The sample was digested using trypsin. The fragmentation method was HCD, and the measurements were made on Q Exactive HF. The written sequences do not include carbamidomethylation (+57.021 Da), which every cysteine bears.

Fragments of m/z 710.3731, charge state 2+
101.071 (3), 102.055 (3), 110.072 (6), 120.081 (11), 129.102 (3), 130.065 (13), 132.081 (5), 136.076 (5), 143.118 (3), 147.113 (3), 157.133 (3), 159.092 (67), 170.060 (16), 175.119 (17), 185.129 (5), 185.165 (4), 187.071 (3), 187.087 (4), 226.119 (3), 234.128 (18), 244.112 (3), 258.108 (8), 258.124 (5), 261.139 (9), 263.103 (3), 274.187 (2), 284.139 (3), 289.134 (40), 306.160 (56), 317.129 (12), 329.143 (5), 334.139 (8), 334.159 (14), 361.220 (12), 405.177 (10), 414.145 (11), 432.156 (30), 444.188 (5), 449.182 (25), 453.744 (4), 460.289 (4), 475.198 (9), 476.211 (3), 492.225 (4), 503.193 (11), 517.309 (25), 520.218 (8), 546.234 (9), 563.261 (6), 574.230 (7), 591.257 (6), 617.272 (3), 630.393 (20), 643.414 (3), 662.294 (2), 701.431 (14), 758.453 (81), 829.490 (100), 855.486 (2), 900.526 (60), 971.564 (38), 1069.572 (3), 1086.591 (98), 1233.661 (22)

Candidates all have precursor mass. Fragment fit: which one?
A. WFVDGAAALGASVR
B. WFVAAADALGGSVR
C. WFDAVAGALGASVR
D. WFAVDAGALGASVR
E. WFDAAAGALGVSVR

Pick E, WFDAAAGALGVSVR.

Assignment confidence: 99%
Peak identities:
120.081  imm(F)
157.133  int(AL-CO)
159.092  imm(W)
175.119  y1
185.129  int(AL)
187.071  int(DA)
258.108  int(DAA)
263.103  int(FD)
274.187  y2
306.160  a2
329.143  int(DAAA)
334.139  int(FDA)
334.159  b2
361.220  y3
405.177  int(FDAA)
449.182  b3
460.289  y4
492.225  a4
517.309  y5
520.218  b4
563.261  a5
591.257  b5
630.393  y6
662.294  b6
701.431  y7
758.453  y8
829.490  y9
900.526  y10
971.564  y11
1069.572  y12-NH3
1086.591  y12
1233.661  y13